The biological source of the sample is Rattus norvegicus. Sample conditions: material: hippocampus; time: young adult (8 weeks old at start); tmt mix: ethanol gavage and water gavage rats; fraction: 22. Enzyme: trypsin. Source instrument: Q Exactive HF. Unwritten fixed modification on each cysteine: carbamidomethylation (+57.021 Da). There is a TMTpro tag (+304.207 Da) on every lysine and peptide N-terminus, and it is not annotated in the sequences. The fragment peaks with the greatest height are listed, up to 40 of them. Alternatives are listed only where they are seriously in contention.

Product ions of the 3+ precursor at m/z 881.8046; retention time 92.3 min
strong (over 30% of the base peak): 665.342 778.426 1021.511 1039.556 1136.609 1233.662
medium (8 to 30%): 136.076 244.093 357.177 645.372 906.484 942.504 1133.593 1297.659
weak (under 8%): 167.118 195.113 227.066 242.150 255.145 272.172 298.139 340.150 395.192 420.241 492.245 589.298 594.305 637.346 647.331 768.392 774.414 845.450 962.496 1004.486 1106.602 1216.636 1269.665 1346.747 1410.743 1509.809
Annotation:
272.172 y2
645.372 y5
774.414 y6
845.450 y7
942.504 y8
1039.556 y9
1136.609 y10
1233.662 y11
1346.747 y12
1509.809 y13
420.241 b1
594.305 b3
665.342 b4
778.426 b5
906.484 b6
1021.511 b7
1297.659 b9
1410.743 b10
255.145 y2-17
1216.636 y11-17
647.331 b4-18
1004.486 b7-17
637.346 a4
1269.665 a9
167.118 int(PP-28)
195.113 int(PP)
242.150 int(LQ)
244.093 int(QD)
298.139 int(PAE)
357.177 int(LQD)
395.192 int(PPAE)
492.245 int(PPPAE)
589.298 int(PPPPAE)
136.076 imm(Y)
Proposed peptide: DSSALQDLYIPPPPAEPYIPR
Assignment confidence: firm
Molecular formula: C116[13C]7H188N26[15N]2O36
Calculated monoisotopic mass: 2642.3917 Da
Bond coverage: 16 of 20
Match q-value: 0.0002
Protein match: Connector enhancer of kinase suppressor of ras 2 (Cnksr2, Q9Z1T4)
Taxon: Rattus norvegicus